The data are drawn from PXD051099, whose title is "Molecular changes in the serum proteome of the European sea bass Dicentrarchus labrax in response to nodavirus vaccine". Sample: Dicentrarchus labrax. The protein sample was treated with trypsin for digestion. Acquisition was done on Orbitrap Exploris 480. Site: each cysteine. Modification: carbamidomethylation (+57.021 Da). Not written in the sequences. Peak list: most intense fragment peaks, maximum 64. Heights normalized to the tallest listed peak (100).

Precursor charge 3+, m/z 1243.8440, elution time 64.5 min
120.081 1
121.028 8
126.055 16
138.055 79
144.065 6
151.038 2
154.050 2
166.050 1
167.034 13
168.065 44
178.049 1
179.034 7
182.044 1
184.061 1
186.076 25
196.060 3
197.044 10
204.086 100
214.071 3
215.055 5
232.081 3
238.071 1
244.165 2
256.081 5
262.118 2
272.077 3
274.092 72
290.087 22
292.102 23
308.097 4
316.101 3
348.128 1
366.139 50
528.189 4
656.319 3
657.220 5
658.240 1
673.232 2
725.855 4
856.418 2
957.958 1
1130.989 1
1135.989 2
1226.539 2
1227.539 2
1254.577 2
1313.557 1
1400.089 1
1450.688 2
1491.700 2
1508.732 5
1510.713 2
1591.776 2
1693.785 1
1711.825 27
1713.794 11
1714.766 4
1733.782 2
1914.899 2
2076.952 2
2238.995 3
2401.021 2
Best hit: none found
Precursor neutral mass: 3728.510 Da